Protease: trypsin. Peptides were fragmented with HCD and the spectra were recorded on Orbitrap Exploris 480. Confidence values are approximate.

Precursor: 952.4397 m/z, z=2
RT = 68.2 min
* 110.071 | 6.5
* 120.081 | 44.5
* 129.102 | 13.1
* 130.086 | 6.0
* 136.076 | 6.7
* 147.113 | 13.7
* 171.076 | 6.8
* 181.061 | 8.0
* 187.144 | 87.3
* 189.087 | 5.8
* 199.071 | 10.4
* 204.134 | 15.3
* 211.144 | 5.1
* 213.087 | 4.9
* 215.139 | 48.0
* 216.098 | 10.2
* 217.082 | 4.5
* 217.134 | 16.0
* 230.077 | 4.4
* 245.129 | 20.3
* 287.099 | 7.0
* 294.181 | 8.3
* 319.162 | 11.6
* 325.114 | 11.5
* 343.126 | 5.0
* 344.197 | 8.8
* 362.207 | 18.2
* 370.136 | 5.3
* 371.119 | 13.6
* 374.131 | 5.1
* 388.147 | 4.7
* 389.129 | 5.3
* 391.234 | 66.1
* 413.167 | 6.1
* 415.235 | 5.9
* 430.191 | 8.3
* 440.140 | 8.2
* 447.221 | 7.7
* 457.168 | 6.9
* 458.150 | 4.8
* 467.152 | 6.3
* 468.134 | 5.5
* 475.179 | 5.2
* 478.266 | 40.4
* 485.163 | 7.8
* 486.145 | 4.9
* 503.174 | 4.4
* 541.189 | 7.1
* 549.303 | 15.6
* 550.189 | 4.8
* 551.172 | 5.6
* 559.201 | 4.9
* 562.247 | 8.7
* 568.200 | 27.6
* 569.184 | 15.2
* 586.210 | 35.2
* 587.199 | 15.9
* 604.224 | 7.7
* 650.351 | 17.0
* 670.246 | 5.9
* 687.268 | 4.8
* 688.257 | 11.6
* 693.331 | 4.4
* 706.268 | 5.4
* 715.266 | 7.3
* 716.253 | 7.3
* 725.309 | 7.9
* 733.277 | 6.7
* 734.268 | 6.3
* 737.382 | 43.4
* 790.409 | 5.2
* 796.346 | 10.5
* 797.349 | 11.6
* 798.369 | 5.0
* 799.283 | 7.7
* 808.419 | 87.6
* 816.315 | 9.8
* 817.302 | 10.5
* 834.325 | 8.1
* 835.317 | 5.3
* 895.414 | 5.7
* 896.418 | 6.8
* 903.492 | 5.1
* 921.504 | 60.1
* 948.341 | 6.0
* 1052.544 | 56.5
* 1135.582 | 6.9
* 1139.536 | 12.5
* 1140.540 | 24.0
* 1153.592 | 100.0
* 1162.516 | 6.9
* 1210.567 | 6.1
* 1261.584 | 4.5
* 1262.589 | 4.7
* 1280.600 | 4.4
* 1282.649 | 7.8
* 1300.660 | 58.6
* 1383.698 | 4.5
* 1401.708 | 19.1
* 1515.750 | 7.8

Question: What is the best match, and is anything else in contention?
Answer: ESGDNTFTMIASTASPFK, secure, 99%

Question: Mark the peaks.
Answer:
120.081	immonium F
129.102	y1-H2O
130.086	y1-NH3
147.113	y1
189.087	a2
199.071	b2-H2O
216.098	int(NT)
217.082	b2
217.134	int(PF-CO)
230.077	int(DN)
245.129	int(PF)
287.099	int(GDN)
294.181	y2
371.119	b4-H2O
374.131	int(SGDN)
388.147	int(GDNT)
389.129	b4
391.234	y3
475.179	a5
478.266	y4
485.163	b5-H2O
486.145	b5-NH3
503.174	b5
549.303	y5
586.210	b6-H2O
587.199	b6-NH3
604.224	b6
650.351	y6
733.277	b7-H2O
734.268	b7-NH3
737.382	y7
790.409	y8-H2O
808.419	y8
834.325	b8-H2O
835.317	b8-NH3
903.492	y9-H2O
921.504	y9
1052.544	y10
1135.582	y11-H2O
1153.592	y11
1282.649	y12-H2O
1300.660	y12
1383.698	y13-H2O
1401.708	y13
1515.750	y14

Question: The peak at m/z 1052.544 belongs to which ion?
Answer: m/z 1052.544, ion y10, the last 10 residues (MIASTASPFK), charge 1+.

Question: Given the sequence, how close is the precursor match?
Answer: Theory gives m/z 952.4407; the error is then -1.1 ppm.